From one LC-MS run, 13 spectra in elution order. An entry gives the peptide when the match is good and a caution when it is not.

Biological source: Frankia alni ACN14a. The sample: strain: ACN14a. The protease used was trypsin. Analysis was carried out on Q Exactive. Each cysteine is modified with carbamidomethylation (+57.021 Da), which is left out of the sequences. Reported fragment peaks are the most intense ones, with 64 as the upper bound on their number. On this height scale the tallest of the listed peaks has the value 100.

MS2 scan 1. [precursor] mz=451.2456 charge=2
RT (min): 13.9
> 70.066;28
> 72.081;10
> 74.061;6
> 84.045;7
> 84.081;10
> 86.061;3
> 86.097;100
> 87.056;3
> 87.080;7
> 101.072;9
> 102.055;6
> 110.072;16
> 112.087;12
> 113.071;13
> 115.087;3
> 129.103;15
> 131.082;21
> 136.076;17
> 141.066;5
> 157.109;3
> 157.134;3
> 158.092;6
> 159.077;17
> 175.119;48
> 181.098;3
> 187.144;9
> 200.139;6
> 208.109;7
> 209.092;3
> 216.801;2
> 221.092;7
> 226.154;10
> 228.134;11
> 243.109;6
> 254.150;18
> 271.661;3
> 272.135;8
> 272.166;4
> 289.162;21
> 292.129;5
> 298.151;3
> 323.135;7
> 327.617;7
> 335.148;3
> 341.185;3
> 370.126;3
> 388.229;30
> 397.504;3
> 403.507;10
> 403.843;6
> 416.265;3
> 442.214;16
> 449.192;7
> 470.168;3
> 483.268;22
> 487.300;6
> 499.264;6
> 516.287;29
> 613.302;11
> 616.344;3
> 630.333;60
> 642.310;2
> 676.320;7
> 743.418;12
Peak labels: 72.081 imm V, 74.061 imm T, 84.045 imm Q-NH3, 86.097 imm L/I, 87.056 imm N, 101.072 imm Q, 112.087 imm R-NH3, 131.082 a2, 141.066 b2-H2O, 157.109 y1-H2O, 158.092 y1-NH3, 159.077 b2, 175.119 y1, 200.139 internal-LN-CO, 228.134 internal-LN, 243.109 internal-NQ, 254.150 b3-H2O, 272.135 y2-NH3, 289.162 y2, 388.229 y3, 499.264 y4-NH3, 516.287 y4, 613.302 y5-NH3, 630.333 y5, 743.418 y6
Possible identities:
  GTLNQVNR (confidence 99%)

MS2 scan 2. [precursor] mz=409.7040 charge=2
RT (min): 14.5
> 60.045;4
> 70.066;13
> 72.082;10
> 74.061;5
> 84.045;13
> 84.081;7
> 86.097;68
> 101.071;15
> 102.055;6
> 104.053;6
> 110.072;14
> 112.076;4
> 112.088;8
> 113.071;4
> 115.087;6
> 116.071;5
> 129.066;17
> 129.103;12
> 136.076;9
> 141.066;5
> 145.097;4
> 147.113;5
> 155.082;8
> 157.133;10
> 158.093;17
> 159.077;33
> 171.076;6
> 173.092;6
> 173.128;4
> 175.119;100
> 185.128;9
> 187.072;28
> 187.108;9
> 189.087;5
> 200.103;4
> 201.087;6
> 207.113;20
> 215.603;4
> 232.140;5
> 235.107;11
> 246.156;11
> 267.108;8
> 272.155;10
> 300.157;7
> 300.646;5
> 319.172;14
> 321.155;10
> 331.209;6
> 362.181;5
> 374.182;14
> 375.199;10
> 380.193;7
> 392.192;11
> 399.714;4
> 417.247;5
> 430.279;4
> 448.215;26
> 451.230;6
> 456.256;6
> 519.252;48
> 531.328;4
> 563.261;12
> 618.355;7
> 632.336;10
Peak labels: 60.045 imm S, 84.045 imm E-H2O, 86.097 imm L/I, 102.055 imm E, 112.088 imm R-NH3, 157.133 internal-AL-CO, 158.093 y1-NH3, 159.077 a2, 173.092 internal-AE-CO, 175.119 y1, 185.128 internal-AL, 187.072 b2, 201.087 internal-AE, 215.603 y4-H2O 2+, 232.140 y2, 300.157 b3, 319.172 y3, 448.215 y4, 519.252 y5, 632.336 y6
Possible identities:
  DALAESGR (confidence 99%)
Apparently also in the isolation window: HELASQGMEAR/3 at m/z 410.19, with 246.156 y2, 267.108 b2, 375.199 y3, 380.193 b3, 451.230 b4, 563.261 y5

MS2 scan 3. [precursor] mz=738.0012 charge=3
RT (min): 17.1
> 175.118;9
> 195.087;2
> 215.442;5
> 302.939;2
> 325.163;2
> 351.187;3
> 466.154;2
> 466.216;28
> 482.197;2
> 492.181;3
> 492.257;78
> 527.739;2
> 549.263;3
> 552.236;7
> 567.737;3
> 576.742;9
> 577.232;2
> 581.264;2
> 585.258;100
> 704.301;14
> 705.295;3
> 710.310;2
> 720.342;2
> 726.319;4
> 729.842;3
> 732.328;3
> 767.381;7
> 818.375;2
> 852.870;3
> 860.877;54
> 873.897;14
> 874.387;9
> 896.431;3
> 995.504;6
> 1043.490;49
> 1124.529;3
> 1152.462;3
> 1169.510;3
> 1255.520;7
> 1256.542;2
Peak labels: 175.118 y1, 195.087 b2, 351.187 b3, 466.216 b4, 492.257 y4, 527.739 b9 2+, 576.742 b10-NH3 2+, 585.258 b10 2+, 704.301 internal-PYGRDD, 732.328 precursor-NH3 3+, 818.375 y8, 860.877 b16 2+, 873.897 y16 2+, 1043.490 y10, 1169.510 b10, 1255.520 y12-H2O
Possible identities:
  GHRDPYGRDDPQGGPDPYGR (confidence 90%)

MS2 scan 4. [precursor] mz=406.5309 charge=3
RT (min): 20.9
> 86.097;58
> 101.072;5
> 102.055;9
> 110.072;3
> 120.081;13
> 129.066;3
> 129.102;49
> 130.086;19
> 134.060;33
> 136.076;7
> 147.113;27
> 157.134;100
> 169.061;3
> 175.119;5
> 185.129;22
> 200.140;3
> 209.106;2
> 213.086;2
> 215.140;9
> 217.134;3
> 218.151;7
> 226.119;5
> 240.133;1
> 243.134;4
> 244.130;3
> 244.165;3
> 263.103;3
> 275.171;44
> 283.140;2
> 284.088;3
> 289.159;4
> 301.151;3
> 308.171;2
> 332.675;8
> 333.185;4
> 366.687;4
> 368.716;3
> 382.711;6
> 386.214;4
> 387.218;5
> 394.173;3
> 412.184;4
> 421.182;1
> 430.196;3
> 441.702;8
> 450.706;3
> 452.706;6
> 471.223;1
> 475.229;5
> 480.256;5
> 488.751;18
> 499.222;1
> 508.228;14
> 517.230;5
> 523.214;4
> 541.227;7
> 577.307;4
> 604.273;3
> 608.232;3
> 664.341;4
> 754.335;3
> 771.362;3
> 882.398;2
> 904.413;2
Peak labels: 86.097 imm L/I, 101.072 imm Q, 102.055 imm E, 157.134 a2, 175.119 y1, 185.129 b2, 452.706 y7 2+, 475.229 y4, 508.228 y8-H2O 2+, 517.230 y8 2+, 904.413 y7
Possible identities:
  ALEWWGDQGR (confidence 50%)

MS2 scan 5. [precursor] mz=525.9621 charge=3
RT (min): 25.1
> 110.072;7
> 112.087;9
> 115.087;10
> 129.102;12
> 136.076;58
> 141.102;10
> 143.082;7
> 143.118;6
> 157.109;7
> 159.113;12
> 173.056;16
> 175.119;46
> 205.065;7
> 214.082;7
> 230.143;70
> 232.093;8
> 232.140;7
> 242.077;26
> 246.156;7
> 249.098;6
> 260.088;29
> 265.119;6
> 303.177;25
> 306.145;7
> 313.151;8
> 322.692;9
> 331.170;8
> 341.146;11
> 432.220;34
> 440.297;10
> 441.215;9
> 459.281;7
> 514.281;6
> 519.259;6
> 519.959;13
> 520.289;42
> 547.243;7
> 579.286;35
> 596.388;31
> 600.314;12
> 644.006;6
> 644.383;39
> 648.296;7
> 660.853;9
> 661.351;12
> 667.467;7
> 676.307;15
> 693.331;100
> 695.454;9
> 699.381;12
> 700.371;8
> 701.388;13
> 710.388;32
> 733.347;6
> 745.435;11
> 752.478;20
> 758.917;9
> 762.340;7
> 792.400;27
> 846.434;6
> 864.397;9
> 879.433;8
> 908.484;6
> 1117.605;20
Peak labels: 112.087 imm R-NH3, 136.076 imm Y, 157.109 y1-H2O, 175.119 y1, 230.143 y4 2+, 331.170 y6 2+, 440.297 b4, 441.215 y8 2+, 459.281 y4, 519.259 y10 2+, 519.959 precursor-H2O 3+, 520.289 precursor-NH3 3+, 596.388 b6, 660.853 y13 2+, 661.351 y13 2+ isotope, 695.454 b7, 701.388 b14 2+, 710.388 y14 2+, 752.478 b8, 864.397 y8-NH3, 1117.605 b11
Possible identities:
  RVAIVGVGYSDAGRR (confidence 99%)
Apparently also in the isolation window: DGSVNFEQR/2 at m/z 526.24, with 173.056 b2, 260.088 b3, 303.177 y2, 432.220 y3, 579.286 y4, 693.331 y5, 792.400 y6, 879.433 y7

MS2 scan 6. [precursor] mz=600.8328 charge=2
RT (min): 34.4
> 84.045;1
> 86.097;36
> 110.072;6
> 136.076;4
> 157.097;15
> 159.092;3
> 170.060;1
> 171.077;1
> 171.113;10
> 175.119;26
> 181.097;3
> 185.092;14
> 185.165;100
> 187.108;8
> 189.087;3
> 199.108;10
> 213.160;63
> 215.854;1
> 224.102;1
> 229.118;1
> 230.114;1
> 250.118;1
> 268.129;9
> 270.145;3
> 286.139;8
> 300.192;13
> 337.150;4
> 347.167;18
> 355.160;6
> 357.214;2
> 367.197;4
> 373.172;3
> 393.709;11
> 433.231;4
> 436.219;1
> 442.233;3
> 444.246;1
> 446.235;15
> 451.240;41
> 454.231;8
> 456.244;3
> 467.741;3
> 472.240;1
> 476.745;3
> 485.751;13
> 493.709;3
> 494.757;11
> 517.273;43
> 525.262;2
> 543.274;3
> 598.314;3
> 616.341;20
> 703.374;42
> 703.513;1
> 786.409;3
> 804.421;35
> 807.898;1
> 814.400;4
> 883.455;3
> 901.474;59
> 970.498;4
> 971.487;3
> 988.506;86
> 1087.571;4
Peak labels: 86.097 imm L/I, 157.097 internal-VG, 171.077 internal-TS-H2O, 171.113 internal-VA, 175.119 y1, 181.097 internal-PT-H2O, 185.092 internal-SP, 185.165 a2, 187.108 internal-VS, 189.087 internal-TS, 199.108 internal-PT, 213.160 b2, 268.129 internal-SPT-H2O, 286.139 internal-SPT, 300.192 b3, 347.167 y3, 357.214 internal-SVAV, 373.172 internal-SPTS, 393.709 y8-H2O 2+, 442.233 y9-H2O 2+, 446.235 y4, 451.240 y9 2+, 456.244 internal-PTSVA, 485.751 y10-H2O 2+, 494.757 y10 2+, 517.273 y5, 616.341 y6, 703.374 y7, 786.409 y8-H2O, 804.421 y8, 883.455 y9-H2O, 901.474 y9, 970.498 y10-H2O, 971.487 y10-NH3, 988.506 y10, 1087.571 y11
Possible identities:
  LVSPTSVAVGDR (confidence 99%)

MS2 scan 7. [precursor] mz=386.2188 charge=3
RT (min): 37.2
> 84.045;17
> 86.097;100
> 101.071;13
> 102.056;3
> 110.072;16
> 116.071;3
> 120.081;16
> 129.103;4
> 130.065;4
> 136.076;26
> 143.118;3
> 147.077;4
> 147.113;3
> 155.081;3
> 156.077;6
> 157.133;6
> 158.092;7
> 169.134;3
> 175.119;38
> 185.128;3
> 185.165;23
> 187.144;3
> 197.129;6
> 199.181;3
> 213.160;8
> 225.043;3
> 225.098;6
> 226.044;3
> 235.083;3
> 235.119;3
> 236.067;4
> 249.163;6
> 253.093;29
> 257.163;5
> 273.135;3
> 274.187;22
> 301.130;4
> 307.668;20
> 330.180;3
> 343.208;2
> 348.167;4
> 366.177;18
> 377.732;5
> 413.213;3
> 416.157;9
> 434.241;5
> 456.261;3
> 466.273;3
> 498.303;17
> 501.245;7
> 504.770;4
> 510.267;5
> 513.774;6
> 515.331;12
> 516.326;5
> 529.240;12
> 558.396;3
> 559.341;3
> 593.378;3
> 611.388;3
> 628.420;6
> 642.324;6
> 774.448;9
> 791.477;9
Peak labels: 84.045 imm Q-NH3, 86.097 imm L/I, 101.071 imm Q, 110.072 imm H, 136.076 imm Y, 158.092 y1-NH3, 175.119 y1, 185.165 internal-LV-CO, 213.160 internal-LV, 225.098 internal-DH-CO, 253.093 internal-DH, 257.163 y2-NH3, 273.135 internal-HY-CO, 274.187 y2, 301.130 internal-HY, 348.167 b3-H2O, 366.177 b3, 416.157 internal-DHY, 456.261 y7-NH3 2+, 498.303 y4-NH3, 501.245 a4, 513.774 y8-NH3 2+, 515.331 y4, 529.240 b4, 611.388 y5-NH3, 628.420 y5, 642.324 b5, 774.448 y6-NH3, 791.477 y6
Possible identities:
  LDHYLQLVR (confidence 99%)

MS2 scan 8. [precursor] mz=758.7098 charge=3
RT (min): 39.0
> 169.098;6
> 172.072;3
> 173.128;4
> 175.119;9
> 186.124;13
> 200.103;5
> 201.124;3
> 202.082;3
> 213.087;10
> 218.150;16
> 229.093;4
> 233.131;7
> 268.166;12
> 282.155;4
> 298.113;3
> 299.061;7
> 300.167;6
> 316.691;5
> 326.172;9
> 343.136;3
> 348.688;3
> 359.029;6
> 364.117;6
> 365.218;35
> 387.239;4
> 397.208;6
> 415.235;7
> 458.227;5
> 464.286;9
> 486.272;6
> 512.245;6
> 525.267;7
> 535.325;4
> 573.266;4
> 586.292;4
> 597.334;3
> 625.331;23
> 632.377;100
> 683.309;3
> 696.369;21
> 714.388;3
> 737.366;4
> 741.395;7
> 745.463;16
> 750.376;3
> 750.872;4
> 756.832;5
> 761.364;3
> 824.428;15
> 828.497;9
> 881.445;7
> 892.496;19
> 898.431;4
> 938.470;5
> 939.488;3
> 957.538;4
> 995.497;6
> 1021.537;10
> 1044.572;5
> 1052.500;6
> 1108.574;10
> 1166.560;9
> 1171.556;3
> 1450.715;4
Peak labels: 169.098 internal-PA, 172.072 b3, 186.124 internal-GK, 200.103 internal-AQ, 201.124 y2-NH3, 202.082 internal-NS, 213.087 internal-PD, 218.150 y2, 229.093 internal-GGN, 268.166 y5 2+, 282.155 b4-H2O, 300.167 b4, 316.691 y6 2+, 326.172 internal-PDI, 348.688 b8 2+, 364.117 internal-SEM[Oxidation], 365.218 y3, 397.208 internal-PDIA, 415.235 internal-PAVF, 464.286 y4, 486.272 internal-PAVFA, 512.245 b6, 525.267 internal-PDIAQ, 535.325 y5, 597.334 a7, 625.331 b7, 632.377 y6, 683.309 b16-NH3 2+, 696.369 b8, 745.463 y7, 756.832 b17-NH3 2+, 824.428 b9, 828.497 y8-CH4SO, 881.445 b10, 892.496 y8, 938.470 b11, 957.538 y9-CH4SO, 995.497 b12, 1021.537 y9, 1044.572 y10-CH4SO, 1108.574 y10, 1166.560 b14, 1450.715 y15
Possible identities:
  GGGKPDIAQGGGGNSEM[Oxidation]IPAVFAK (confidence 99%)

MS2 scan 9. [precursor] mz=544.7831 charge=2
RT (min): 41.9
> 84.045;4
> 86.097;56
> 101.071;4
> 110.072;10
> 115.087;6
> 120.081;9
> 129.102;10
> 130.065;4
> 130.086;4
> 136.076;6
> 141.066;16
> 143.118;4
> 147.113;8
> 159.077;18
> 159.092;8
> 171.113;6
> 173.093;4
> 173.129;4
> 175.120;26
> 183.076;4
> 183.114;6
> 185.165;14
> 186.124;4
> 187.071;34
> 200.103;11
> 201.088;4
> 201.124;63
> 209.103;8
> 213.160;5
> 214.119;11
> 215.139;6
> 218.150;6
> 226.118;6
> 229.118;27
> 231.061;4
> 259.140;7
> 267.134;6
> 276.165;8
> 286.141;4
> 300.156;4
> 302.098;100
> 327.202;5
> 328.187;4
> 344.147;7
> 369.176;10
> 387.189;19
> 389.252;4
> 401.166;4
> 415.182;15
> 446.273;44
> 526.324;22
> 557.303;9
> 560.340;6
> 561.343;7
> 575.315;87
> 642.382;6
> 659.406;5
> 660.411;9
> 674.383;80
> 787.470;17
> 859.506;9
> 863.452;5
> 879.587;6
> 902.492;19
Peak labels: 84.045 imm E-H2O, 86.097 imm L/I, 143.118 internal-GL-CO, 159.077 a2, 171.113 internal-GL, 175.120 y1, 185.165 internal-LV-CO, 187.071 b2, 201.124 internal-DL-CO, 213.160 internal-LV, 215.139 internal-LT, 229.118 internal-DL, 231.061 internal-DD, 259.140 y2-NH3, 276.165 y2, 286.141 internal-VEG, 300.156 internal-EGL, 302.098 b3, 328.187 internal-DLV, 344.147 internal-DDL, 387.189 a4, 389.252 y3, 415.182 b4, 446.273 y4, 557.303 y5-H2O, 575.315 y5, 674.383 y6, 787.470 y7, 902.492 y8
Possible identities:
  ADDLVEGLTR (confidence 99%)

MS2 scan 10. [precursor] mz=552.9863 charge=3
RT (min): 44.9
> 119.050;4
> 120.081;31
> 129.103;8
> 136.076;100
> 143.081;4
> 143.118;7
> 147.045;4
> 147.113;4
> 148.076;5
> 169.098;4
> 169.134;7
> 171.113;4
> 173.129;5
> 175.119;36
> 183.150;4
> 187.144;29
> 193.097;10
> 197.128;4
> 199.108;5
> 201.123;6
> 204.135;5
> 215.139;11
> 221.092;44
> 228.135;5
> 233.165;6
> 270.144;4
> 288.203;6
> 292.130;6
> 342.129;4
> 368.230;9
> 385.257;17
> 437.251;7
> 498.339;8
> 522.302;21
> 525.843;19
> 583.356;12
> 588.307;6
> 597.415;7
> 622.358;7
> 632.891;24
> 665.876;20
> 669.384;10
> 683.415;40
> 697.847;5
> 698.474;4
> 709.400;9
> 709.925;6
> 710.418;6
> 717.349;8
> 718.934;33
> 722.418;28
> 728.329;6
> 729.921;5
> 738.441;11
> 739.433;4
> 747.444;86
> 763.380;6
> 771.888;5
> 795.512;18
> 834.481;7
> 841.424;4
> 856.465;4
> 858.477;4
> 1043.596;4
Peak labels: 136.076 imm Y, 169.134 internal-VP-CO, 171.113 internal-PT-CO, 173.129 internal-TV-CO, 175.119 y1, 193.097 a2, 197.128 internal-VP, 199.108 internal-PT, 201.123 internal-TV, 221.092 b2, 288.203 y2, 292.130 b3, 368.230 y3-NH3, 385.257 y3, 498.339 y4, 525.843 y9 2+, 583.356 y10 2+, 597.415 y5, 632.891 y11 2+, 683.415 y12 2+, 709.925 y13-H2O 2+, 710.418 y13-NH3 2+, 718.934 y13 2+, 738.441 y14-H2O 2+, 747.444 y14 2+, 763.380 b7, 795.512 y7
Possible identities:
  YGATVDRVPTVIPLR (confidence 99%)

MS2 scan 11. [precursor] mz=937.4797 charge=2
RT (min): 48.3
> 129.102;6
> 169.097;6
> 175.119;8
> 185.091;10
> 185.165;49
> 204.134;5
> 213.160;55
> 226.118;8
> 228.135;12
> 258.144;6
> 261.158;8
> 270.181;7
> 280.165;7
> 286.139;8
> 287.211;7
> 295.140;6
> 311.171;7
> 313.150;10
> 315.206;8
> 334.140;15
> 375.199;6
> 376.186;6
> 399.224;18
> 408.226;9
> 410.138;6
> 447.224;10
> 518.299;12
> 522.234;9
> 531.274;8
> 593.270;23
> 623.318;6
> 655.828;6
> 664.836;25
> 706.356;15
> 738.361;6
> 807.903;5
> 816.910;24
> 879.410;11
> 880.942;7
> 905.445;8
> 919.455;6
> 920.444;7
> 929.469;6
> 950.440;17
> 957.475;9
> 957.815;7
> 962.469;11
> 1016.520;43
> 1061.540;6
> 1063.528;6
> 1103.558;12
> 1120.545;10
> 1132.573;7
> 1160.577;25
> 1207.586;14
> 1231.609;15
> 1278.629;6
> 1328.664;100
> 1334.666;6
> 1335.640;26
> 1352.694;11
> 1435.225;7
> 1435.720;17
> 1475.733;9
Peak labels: 129.102 y1-H2O, 169.097 internal-PA, 185.091 internal-SP, 185.165 a2, 213.160 b2, 226.118 internal-PAG, 286.139 internal-VAD, 311.171 internal-PNV, 313.150 internal-PAGS, 334.140 internal-ADF, 399.224 b4, 522.234 y5, 593.270 y6, 655.828 y14-H2O 2+, 664.836 y14 2+, 706.356 y7, 880.942 y18 2+, 1016.520 y10, 1103.558 y11, 1160.577 y12, 1231.609 y13, 1328.664 y14, 1475.733 y15
Possible identities:
  LVADFPAGSPNVIACGGTK (confidence 99%)
Apparently also in the isolation window: AGIPSIGASGIAGDGSDLTSK/2 at m/z 937.47, with 879.410 y9, 950.440 y10, 1063.528 y11, 1120.545 y12, 1207.586 y13, 1335.640 y15

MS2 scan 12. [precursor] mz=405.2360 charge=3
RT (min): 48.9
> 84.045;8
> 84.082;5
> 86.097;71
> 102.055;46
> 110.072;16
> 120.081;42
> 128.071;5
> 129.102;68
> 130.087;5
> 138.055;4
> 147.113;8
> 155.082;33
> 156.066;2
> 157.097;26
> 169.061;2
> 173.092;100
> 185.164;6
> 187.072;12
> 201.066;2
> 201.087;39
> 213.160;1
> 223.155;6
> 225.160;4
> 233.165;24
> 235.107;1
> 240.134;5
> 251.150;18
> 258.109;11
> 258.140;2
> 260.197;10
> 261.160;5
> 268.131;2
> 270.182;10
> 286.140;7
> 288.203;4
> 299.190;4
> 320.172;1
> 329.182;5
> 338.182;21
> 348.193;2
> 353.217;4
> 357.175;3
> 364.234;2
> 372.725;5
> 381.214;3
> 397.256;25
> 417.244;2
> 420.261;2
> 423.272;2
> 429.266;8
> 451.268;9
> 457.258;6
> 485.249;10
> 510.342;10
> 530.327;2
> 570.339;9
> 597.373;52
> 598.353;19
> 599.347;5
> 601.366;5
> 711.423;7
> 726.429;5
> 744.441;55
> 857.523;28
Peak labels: 84.045 imm E-H2O, 84.082 imm K-NH3, 86.097 imm L/I, 102.055 imm E, 110.072 imm H, 120.081 imm F, 129.102 y1-H2O, 130.087 y1-NH3, 147.113 y1, 157.097 internal-GV, 169.061 internal-EG-H2O, 173.092 a2, 185.164 internal-VL-CO, 187.072 internal-EG, 201.087 b2, 213.160 internal-VL, 223.155 internal-LH-CO, 233.165 internal-LF-CO, 235.107 internal-FS, 251.150 internal-LH, 258.109 b3, 260.197 y2, 261.160 internal-LF, 268.131 internal-EGV-H2O, 270.182 internal-GVL, 286.140 internal-EGV, 299.190 y5 2+, 320.172 internal-SLH-H2O, 329.182 a4, 338.182 internal-SLH, 348.193 internal-LFS, 357.175 b4, 364.234 internal-LHL, 372.725 y6 2+, 397.256 y3, 420.261 y7-H2O 2+, 429.266 y7 2+, 451.268 internal-SLHL, 485.249 internal-FSLH, 510.342 y4, 597.373 y5, 726.429 y6-H2O, 744.441 y6, 857.523 y7
Possible identities:
  AEGVLFSLHLK (confidence 99%)

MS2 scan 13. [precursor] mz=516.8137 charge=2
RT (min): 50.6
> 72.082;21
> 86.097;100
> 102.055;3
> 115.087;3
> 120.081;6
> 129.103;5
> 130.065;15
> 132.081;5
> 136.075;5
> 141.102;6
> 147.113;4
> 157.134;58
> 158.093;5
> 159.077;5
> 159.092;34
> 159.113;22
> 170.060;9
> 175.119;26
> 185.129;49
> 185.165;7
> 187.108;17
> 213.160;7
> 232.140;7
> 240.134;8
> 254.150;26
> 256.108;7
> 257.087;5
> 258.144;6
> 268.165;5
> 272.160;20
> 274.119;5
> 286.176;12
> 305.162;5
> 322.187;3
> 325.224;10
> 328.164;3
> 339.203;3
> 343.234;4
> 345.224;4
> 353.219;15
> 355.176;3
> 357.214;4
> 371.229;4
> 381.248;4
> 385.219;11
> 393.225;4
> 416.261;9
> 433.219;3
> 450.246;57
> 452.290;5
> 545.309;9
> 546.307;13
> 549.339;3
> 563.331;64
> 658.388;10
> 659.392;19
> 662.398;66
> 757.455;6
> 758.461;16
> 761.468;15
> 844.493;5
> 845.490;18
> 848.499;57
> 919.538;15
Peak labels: 72.082 imm V, 86.097 imm L/I, 120.081 imm F, 157.134 a2, 158.093 y1-NH3, 159.077 internal-AS, 159.113 internal-SV-CO, 175.119 y1, 185.129 b2, 185.165 internal-VL-CO, 187.108 internal-SV, 213.160 internal-VL, 240.134 internal-ASV-H2O, 254.150 b3-H2O, 258.144 internal-ASV, 268.165 internal-SVV-H2O, 272.160 b3, 286.176 internal-SVV, 305.162 y2-NH3, 322.187 y2, 343.234 a4, 353.219 b4-H2O, 357.214 internal-ASVV, 371.229 b4, 393.225 y3, 433.219 y4-NH3, 450.246 y4, 452.290 b5-H2O, 546.307 y5-NH3, 563.331 y5, 662.398 y6, 761.468 y7, 848.499 y8, 919.538 y9
Possible identities:
  LASVVLGAFR (confidence 99%)
Apparently also in the isolation window: WSVLEAGLR/2 at m/z 515.79, with 274.119 b2, 345.224 y3, 416.261 y4, 658.388 y6, 757.455 y7, 844.493 y8